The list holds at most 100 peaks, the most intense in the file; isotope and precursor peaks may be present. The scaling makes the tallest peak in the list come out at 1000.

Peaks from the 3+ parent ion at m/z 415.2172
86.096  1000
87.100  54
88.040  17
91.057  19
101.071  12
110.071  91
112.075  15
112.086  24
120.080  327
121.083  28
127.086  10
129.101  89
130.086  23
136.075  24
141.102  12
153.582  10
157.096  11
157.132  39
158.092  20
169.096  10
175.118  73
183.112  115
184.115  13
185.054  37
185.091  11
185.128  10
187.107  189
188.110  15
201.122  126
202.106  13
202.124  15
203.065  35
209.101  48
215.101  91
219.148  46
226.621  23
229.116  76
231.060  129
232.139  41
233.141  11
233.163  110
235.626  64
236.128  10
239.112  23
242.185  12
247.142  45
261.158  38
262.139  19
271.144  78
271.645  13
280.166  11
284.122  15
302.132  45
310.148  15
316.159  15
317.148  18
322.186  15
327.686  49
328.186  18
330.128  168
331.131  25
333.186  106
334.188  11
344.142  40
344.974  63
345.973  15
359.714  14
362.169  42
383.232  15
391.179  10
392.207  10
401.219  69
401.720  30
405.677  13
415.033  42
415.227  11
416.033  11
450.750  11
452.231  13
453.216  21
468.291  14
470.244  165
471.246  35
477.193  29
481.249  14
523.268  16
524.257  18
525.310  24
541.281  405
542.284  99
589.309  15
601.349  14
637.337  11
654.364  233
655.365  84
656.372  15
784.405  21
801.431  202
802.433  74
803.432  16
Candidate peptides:
  LDDVFIAHTGR | near certain, 99%
PTMs: none
Molecular formula: C55H86N16O17
Theoretical neutral mass: 1242.6357 Da
Error: -4.7 ppm
Intensity explained: 86%
Bond coverage: 9 of 10
Fragment annotation: imm. L/I at 86.10 | imm. L/I isotope at 87.10 | imm. D at 88.04 | imm. H at 110.07 | imm. R-NH3 at 112.09 | imm. F at 120.08 | imm. F isotope at 121.08 | internal IA-CO at 157.13 | y1-NH3 at 158.09 | y1 at 175.12 | internal IA at 185.13 | internal DV-CO at 187.11 | internal DV-CO isotope at 188.11 | a2 at 201.12 | a2 isotope at 202.12 | internal DD-CO at 203.07 | internal AH at 209.10 | internal DV at 215.10 | internal VF-CO at 219.15 | y4-H2O++ at 226.62 | b2 at 229.12 | internal DD at 231.06 | y2 at 232.14 | y2 isotope at 233.14 | internal FI-CO at 233.16 | y4++ at 235.63 | y4++ isotope at 236.13 | internal HT at 239.11 | internal VF at 247.14 | internal FI at 261.16 | y5-H2O++ at 262.14 | y5++ at 271.14 | y5++ isotope at 271.65 | internal AHT at 310.15 | y3-NH3 at 316.16 | internal IAH at 322.19 | y6++ at 327.69 | y6++ isotope at 328.19 | internal DDV at 330.13 | internal DDV isotope at 331.13 | y3 at 333.19 | y3 isotope at 334.19 | b3 at 344.14 | internal DVF at 362.17 | y7++ at 401.22 | y7++ isotope at 401.72 | y8++ at 450.75 | y4-H2O at 452.23 | y4-NH3 at 453.22 | y4 at 470.24 | y4 isotope at 471.25 | internal DDVF at 477.19 | y5-H2O at 523.27 | y5-NH3 at 524.26 | y5 at 541.28 | y5 isotope at 542.28 | y6-NH3 at 637.34 | y6 at 654.36 | y6 isotope at 655.37 | y6 2nd isotope at 656.37 | y7-NH3 at 784.41 | y7 at 801.43 | y7 isotope at 802.43 | y7 2nd isotope at 803.43

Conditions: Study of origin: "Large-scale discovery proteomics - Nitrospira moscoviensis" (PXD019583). The sample was taken from Nitrospira moscoviensis. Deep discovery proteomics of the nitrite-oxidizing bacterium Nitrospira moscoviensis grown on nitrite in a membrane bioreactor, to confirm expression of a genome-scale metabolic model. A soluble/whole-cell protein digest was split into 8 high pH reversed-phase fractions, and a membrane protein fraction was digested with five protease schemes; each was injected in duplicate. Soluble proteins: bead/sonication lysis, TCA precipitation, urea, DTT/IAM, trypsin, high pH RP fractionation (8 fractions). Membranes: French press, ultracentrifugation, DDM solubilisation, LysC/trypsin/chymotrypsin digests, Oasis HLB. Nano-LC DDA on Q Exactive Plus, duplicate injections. The peptides come from proteins digested with trypsin.